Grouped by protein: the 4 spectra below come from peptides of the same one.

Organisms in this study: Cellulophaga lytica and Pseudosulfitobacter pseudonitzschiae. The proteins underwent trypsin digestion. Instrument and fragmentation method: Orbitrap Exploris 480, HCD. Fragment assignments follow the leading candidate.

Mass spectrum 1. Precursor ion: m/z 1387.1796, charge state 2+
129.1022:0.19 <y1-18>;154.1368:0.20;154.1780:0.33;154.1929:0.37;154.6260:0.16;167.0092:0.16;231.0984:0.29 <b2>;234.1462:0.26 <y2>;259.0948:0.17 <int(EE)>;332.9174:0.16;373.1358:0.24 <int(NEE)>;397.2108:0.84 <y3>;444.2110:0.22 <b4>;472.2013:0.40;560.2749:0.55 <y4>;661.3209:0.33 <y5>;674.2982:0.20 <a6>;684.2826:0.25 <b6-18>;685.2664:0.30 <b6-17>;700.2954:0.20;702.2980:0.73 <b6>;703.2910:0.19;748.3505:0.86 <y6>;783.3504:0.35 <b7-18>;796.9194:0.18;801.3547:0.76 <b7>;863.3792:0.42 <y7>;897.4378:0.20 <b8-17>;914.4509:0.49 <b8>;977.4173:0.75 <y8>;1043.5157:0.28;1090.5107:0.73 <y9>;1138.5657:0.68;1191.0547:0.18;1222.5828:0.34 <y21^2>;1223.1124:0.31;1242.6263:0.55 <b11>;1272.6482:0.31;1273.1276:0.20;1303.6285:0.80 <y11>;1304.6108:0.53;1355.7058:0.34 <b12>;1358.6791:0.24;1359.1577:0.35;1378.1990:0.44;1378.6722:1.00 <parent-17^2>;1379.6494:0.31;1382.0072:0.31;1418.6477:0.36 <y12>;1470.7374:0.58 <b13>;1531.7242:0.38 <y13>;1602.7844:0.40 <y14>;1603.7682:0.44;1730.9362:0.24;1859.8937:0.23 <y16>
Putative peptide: TEVNEEVIEKALDNVLNDSTYYSK
ID confidence: almost certain

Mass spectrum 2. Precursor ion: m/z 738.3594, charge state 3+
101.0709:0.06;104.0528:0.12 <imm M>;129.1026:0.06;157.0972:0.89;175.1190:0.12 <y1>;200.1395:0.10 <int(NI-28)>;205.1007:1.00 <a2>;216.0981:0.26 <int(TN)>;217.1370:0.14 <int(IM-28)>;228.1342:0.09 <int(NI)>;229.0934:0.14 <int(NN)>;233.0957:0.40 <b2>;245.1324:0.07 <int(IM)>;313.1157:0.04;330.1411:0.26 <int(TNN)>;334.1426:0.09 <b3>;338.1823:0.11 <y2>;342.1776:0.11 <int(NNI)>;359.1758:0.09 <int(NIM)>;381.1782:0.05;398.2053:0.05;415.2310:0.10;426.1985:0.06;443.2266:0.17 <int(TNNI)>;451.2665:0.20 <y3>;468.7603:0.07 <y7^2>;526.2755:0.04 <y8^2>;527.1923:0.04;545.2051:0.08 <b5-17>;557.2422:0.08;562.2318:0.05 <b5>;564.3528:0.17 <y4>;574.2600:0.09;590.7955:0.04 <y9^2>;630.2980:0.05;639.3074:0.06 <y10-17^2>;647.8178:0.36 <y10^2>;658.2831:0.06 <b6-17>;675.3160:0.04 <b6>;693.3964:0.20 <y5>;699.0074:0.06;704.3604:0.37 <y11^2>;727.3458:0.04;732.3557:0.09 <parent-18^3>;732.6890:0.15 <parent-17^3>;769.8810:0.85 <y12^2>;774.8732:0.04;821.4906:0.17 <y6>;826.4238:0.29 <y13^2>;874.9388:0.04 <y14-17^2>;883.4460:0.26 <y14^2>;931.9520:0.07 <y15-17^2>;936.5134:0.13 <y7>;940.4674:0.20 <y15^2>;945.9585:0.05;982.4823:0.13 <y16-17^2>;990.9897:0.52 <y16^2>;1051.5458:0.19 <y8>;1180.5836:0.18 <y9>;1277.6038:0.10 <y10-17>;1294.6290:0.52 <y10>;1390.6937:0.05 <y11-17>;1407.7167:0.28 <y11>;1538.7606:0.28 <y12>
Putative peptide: TMTNNIMINEDDKEILYR
ID confidence: almost certain

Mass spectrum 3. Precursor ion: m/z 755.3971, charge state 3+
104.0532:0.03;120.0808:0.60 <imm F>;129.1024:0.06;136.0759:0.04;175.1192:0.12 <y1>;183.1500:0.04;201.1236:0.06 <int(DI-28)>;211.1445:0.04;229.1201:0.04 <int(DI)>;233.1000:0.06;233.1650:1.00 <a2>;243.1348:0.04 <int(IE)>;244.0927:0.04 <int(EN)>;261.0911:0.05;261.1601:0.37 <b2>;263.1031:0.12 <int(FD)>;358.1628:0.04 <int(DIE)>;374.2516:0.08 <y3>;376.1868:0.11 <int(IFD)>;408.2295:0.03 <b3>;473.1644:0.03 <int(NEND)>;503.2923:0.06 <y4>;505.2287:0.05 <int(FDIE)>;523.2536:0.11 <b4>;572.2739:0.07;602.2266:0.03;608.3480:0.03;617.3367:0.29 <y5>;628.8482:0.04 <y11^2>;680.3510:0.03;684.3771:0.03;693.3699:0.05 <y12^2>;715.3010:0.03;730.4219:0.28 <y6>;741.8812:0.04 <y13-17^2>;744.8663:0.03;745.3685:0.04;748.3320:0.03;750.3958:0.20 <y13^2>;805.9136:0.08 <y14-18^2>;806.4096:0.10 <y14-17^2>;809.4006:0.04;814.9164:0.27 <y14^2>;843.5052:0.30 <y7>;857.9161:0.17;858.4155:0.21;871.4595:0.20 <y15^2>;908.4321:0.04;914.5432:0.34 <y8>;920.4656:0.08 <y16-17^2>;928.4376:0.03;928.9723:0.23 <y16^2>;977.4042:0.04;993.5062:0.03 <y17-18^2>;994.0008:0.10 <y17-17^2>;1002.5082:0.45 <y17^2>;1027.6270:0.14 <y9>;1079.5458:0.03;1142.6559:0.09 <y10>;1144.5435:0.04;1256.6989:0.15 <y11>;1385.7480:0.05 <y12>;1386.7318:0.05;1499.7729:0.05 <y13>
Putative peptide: FIFDIENENDLALINEAKR
ID confidence: highly likely

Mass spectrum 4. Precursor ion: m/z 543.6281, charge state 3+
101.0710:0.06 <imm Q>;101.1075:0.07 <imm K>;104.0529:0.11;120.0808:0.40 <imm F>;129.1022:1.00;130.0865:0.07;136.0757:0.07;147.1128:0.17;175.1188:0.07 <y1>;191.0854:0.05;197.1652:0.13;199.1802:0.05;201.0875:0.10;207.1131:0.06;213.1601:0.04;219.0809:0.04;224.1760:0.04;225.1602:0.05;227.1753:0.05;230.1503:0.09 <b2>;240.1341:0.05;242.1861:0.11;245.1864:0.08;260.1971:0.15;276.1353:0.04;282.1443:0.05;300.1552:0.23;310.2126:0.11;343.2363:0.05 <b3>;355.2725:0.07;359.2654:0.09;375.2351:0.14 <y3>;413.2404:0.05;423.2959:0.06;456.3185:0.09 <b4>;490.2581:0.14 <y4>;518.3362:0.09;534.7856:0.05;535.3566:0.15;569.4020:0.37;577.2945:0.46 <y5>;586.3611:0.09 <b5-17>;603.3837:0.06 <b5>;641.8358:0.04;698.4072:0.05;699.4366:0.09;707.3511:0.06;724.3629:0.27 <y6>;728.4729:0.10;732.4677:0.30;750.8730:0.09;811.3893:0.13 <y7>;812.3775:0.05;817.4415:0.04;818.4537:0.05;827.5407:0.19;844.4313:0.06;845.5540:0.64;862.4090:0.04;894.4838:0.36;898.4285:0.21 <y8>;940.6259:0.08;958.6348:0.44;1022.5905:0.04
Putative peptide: TKIIFQSSFSDSLR
ID confidence: almost certain
Probable co-eluting peptide: KLLYPIVLK, 2+, precursor 543.87. Ions: y1 147.11, b2 242.19, y2 260.20, b3 355.27, y3 359.27, b4 518.34, y5 569.40, b6 728.47, y6 732.47, b7 827.54, y7 845.55, b8 940.63, y8 958.63

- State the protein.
  Response regulator receiver (Celly_2658, F0R9Y0, Cellulophaga lytica).

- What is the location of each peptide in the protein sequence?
  TKIIFQSSFSDSLR (90-103), TEVNEEVIEKALDNVLNDSTYYSK (120-143), TMTNNIMINEDDKEILYR (152-169), FIFDIENENDLALINEAKR (199-217).

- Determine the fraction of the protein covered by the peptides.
  75 of 221 residues; coverage 34%.